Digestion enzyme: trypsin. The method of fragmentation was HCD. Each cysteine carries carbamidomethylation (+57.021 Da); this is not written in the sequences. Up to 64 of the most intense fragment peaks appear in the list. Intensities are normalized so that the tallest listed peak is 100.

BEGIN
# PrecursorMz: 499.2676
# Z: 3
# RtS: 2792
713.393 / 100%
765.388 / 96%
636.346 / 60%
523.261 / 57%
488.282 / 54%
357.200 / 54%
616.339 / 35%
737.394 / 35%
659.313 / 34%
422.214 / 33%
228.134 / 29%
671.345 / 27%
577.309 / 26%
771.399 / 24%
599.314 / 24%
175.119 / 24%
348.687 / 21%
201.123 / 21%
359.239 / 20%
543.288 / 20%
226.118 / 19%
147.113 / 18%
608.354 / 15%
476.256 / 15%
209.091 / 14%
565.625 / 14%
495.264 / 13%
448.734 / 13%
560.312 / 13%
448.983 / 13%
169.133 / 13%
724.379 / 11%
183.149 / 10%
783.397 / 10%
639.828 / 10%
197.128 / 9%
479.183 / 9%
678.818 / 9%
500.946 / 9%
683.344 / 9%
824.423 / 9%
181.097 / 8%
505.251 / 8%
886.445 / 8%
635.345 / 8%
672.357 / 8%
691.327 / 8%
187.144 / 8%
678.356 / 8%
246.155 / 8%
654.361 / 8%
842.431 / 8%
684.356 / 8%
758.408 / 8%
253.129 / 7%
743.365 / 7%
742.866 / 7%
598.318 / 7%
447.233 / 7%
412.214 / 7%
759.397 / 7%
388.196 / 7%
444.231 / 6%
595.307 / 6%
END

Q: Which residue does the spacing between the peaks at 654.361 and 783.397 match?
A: The gap is 129.036, which matches glutamate (E), residue mass 129.043.

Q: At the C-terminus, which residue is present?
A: Arginine, symbol R.

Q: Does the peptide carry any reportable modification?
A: No, none.

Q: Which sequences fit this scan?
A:
1. EPGRTLEPQELAR, 99%

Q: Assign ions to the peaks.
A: y(1) at 175.119, b(2)-H2O at 209.091, internal PQ at 226.118, y(2) at 246.155, y(6)-NH3++ at 348.687, y(6)++ at 357.200, y(3) at 359.239, b(4)-H2O at 422.214, y(4) at 488.282, b(5)-H2O at 523.261, y(10)-NH3++ at 598.318, y(5)-NH3 at 599.314, y(5) at 616.339, y(11)++ at 635.345, b(6)-H2O at 636.346, b(6) at 654.361, y(6) at 713.393, b(7)-H2O at 765.388, b(7) at 783.397, y(7)-H2O at 824.423, y(7) at 842.431

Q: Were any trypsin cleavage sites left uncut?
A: 1, on the C-terminal side of R4.

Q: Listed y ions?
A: y1, y2, y3, y4, y5, y6, y7 and y11.

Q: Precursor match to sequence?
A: m/z calculated: 499.2670. Resulting error: +1.3 ppm.